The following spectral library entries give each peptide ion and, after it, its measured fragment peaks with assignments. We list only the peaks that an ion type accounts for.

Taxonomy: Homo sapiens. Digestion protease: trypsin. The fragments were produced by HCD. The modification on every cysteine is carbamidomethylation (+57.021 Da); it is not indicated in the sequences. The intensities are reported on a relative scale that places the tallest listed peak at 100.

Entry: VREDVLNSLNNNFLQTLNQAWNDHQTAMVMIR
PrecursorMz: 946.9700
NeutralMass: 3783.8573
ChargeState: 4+
msms:
  102.056: 19.1  # immonium E
  120.081: 90.8  # b2-NH3^2
  175.119: 100.0  # y1
  185.165: 67.2  # int VL-CO
  201.123: 39.7  # int SL
  213.159: 94.0  # int VL
  242.150: 18.3  # int LQ
  419.245: 17.8  # y3
  599.313: 23.0  # b5
  676.335: 35.9  # b12-NH3^2
  712.397: 55.9  # b6
  749.870: 45.8  # b13-NH3^2
  758.378: 41.4  # b13^2
  821.438: 33.4  # y7
  826.437: 47.1  # b7
  842.393: 41.9  # y14-NH3^2
  907.925: 69.0  # y15^2
  913.480: 55.6  # b8
  932.466: 21.2  # y8-NH3
  949.493: 23.4  # y8
  964.462: 52.8  # y16^2
  1006.462: 18.2  # y17-NH3^2
  1014.994: 68.3  # y17^2
  1026.543: 58.0  # b9
  1070.519: 84.4  # y18-NH3^2
  1079.015: 42.4  # y18^2
  1086.546: 19.0  # y9
  1127.050: 37.0  # y19-NH3^2
  1135.543: 52.6  # y19^2
  1315.624: 24.3  # y11
Confidence in the match: 99%